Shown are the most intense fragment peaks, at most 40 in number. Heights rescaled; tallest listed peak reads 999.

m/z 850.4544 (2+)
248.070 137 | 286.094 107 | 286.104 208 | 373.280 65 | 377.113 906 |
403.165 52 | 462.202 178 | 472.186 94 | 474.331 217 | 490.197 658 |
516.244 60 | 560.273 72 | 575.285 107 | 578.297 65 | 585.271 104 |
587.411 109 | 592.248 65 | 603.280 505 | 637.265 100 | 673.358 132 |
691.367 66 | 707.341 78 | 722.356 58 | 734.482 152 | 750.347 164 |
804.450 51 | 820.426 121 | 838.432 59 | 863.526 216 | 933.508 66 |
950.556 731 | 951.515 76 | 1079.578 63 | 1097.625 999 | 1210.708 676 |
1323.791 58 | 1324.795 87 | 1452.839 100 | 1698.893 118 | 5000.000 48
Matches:
1) SC(+57.02)EILFSEFLTILK: 99%
Formula: C79H126N16O23S
Calculated mass: 1698.8902 Da
Precursor mass error: +2.4 ppm
Bond coverage: 10 of 13
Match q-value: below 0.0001
Neutral mass: 1698.894 Da
Peaks accounted for: 248.070 (b2), 373.280 (y3), 377.113 (b3), 403.165 (int(C(+57.02)EI)), 462.202 (a4), 472.186 (b4-18), 474.331 (y4), 490.197 (b4), 575.285 (a5), 585.271 (b5-18), 587.411 (y5), 603.280 (b5), 722.356 (a6), 734.482 (y6), 750.347 (b6), 863.526 (y7), 950.556 (y8), 1097.625 (y9), 1210.708 (y10), 1323.791 (y11), 1324.795 (y11 13C), 1452.839 (y12)

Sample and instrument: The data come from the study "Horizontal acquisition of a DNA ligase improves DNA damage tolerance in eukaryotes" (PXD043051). organism=Adineta vaga. Conditions of this sample: material: whole animal soluble protein extract. Digested with trypsin. These spectra were measured on timsTOF Pro.